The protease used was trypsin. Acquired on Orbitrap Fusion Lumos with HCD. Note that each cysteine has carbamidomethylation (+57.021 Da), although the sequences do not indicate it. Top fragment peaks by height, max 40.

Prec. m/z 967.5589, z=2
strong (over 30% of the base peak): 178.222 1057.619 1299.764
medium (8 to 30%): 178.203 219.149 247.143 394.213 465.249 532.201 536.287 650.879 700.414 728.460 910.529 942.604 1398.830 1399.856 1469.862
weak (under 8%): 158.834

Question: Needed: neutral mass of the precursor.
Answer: The m/z less the proton mass (1.00728), all multiplied by 2, is 1933.103 Da.

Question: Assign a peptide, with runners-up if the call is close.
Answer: FVFAAVK(gg)DTILQLNLK - 99%

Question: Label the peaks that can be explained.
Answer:
219.149,a2
247.143,b2
394.213,b3
465.249,b4
536.287,b5
728.460,y6
942.604,y8
1057.619,y9
1299.764,y10
1398.830,y11
1469.862,y12

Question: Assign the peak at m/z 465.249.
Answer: The peak at m/z 465.249 comes from b4, that is, the first 4 residues (FVFA), charge 1+.

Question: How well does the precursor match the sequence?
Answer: The theoretical value, m/z 967.5591, yields a relative error of -0.2 ppm.

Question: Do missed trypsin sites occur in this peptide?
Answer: No, none.

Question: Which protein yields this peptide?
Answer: Guanine nucleotide-binding protein subunit alpha-11 (GNA11, P29992), residues 339 to 354 (not unique: other genes encoding it, 1).